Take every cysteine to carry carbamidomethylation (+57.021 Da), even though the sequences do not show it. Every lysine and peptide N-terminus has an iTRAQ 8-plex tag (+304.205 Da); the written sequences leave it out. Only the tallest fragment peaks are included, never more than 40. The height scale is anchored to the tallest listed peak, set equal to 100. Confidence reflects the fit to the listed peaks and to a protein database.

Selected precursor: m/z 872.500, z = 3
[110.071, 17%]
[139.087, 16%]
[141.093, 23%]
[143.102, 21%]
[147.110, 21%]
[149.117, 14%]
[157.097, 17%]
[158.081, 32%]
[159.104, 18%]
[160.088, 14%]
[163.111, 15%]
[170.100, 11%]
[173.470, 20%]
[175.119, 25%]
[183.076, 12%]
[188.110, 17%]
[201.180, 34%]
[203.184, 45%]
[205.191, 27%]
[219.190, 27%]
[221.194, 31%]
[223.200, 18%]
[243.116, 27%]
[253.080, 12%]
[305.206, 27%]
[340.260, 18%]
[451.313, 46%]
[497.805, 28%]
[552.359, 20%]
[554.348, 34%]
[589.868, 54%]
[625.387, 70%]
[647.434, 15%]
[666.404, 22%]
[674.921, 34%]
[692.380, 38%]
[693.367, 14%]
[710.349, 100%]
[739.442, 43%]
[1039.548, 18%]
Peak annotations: 451.313 y1+ +K | 552.359 y2+ +T | 1039.548 y6+ | 497.805 b3++ +KEQ | 554.348 b4++ +L | 589.868 b5++ +A | 625.387 b6++ +A | 674.921 b7++ +V | 739.442 b8++ +E | 666.404 b7-NH3++
Proposed sequence: KEQLAAVEVTEQETK
Confidence: confident, 99%
PTMs: only the fixed ones | Formula: C93[13C]21H195N28[15N]3O37 | Matched intensity: 34% | Bond coverage: 9 of 14 | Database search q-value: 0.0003 | Neutral mass: 2614.478 Da

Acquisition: In terms of species, the sample is from Sus scrofa domesticus. Sample conditions: run type: fraction series; strain: Duroc x Landrace x Large White crossbred; material: longissimus dorsi skeletal muscle; multiplexed diets: control (1.31% lysine), lysine deficiency (0.83% lysine), lysine rescue, pooled reference; fraction: 8. Peptides were generated by digestion with trypsin. Spectra were acquired by HCD fragmentation; the instrument was Orbitrap Fusion.